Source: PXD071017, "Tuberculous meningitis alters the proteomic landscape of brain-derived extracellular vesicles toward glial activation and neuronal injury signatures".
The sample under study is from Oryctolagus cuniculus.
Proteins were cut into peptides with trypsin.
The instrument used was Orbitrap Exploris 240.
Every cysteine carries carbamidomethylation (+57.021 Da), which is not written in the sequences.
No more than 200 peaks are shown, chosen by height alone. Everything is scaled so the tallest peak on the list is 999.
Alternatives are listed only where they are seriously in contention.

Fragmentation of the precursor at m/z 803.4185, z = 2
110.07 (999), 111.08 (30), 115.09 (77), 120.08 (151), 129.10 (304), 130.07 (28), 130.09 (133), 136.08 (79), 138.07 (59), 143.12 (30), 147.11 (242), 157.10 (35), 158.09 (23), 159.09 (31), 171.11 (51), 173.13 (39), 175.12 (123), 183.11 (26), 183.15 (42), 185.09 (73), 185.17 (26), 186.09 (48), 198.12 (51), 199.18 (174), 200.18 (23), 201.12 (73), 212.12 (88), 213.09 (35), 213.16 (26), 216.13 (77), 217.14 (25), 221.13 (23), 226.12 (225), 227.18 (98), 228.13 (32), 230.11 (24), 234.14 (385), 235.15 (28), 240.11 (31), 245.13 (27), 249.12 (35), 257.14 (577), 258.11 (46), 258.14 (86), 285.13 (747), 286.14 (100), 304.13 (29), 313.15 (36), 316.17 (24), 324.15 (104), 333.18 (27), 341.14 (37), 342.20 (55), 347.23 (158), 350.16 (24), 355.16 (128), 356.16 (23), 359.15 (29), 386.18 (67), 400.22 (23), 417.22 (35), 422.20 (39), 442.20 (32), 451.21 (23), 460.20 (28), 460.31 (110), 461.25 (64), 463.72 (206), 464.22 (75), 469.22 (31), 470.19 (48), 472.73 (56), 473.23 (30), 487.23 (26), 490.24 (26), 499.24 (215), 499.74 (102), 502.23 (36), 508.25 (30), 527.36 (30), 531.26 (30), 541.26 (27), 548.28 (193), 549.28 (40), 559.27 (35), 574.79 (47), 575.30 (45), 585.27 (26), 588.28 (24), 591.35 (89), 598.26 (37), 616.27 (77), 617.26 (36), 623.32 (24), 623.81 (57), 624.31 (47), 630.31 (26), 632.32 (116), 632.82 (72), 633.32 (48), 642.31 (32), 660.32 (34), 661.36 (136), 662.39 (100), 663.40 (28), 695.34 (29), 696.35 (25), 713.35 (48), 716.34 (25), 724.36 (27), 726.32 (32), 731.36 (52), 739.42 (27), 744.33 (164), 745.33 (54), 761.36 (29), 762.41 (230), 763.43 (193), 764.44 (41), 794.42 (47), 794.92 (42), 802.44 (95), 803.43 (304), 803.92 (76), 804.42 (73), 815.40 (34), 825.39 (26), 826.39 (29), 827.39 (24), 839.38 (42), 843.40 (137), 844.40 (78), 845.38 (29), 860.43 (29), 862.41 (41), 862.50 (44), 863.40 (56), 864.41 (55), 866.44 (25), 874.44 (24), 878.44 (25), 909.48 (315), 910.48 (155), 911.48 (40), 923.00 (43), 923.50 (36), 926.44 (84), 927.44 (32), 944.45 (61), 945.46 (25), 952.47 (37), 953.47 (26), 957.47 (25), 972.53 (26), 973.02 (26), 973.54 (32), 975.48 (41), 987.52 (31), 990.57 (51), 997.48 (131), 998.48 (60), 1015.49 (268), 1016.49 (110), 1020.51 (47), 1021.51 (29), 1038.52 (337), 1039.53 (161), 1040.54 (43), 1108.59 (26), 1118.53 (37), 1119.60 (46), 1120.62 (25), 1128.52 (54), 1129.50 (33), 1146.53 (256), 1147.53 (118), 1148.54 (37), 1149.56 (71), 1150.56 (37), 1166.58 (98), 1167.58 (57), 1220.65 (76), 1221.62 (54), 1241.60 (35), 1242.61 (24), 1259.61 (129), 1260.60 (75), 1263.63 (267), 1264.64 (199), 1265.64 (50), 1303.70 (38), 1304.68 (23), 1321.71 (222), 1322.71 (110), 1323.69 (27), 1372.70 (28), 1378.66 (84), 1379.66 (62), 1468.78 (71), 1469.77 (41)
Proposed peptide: HFTTEQVTAMLLSK, confident
Modified residues: none
Theoretical neutral mass: 1604.8232 Da
Matched intensity: 58%
Cleavages seen: 13 of 13
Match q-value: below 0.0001
From protein: Heat shock 70 kDa protein 4 (HSPA4, G1SV05)
Protein's organism: Oryctolagus cuniculus
Precursor neutral mass: 1604.822 Da
Fragment assignments:
mz,ion
110.07,imm(H)
111.08,imm(H) M+1
120.08,imm(F)
129.10,y(1)-18
130.09,y(1)-17
147.11,y(1)
173.13,internal VT-28
183.11,internal VT-18
199.18,internal LL-28
200.18,internal LL-28 M+1
201.12,internal VT
216.13,y(2)-18
217.14,y(2)-18 M+1
221.13,internal FT-28
227.18,internal LL
228.13,internal QV
230.11,internal EQ-28
234.14,y(2)
235.15,y(2) M+1
245.13,internal ML
249.12,internal FT
257.14,a(2)
258.11,internal EQ
258.14,a(2) M+1
285.13,b(2)
286.14,b(2) M+1
316.17,internal AML
341.14,internal TEQ-18
347.23,y(3)
359.15,internal TEQ
386.18,b(3)
400.22,internal QVTA
417.22,internal TAML
422.20,b(7)^2
460.20,internal TTEQ
460.31,y(4)
463.72,b(8)-18^2
464.22,b(8)-18^2 M+1
469.22,b(4)-18
472.73,b(8)^2
473.23,b(8)^2 M+1
487.23,b(4)
499.24,b(9)-18^2
499.74,b(9)-18^2 M+1
508.25,b(9)^2
588.28,a(5)
591.35,y(5)
598.26,b(5)-18
616.27,b(5)
630.31,b(11)^2
662.39,y(6)
716.34,a(6)
726.32,b(6)-18
744.33,b(6)
745.33,b(6) M+1
763.43,y(7)
764.44,y(7) M+1
794.42,precursor-18^2
794.92,precursor-18^2 M+1
815.40,a(7)
825.39,b(7)-18
843.40,b(7)
844.40,b(7) M+1
862.50,y(8)
926.44,b(8)-18
927.44,b(8)-18 M+1
944.45,b(8)
945.46,b(8) M+1
973.54,y(9)-17
990.57,y(9)
997.48,b(9)-18
998.48,b(9)-18 M+1
1015.49,b(9)
1016.49,b(9) M+1
1118.53,a(10)
1128.52,b(10)-18
1129.50,b(10)-17
1146.53,b(10)
1147.53,b(10) M+1
1148.54,b(10) M+2
1220.65,y(11)
1241.60,b(11)-18
1242.61,b(11)-18 M+1
1259.61,b(11)
1260.60,b(11) M+1
1303.70,y(12)-18
1304.68,y(12)-17
1321.71,y(12)
1322.71,y(12) M+1
1372.70,b(12)
1468.78,y(13)
1469.77,y(13) M+1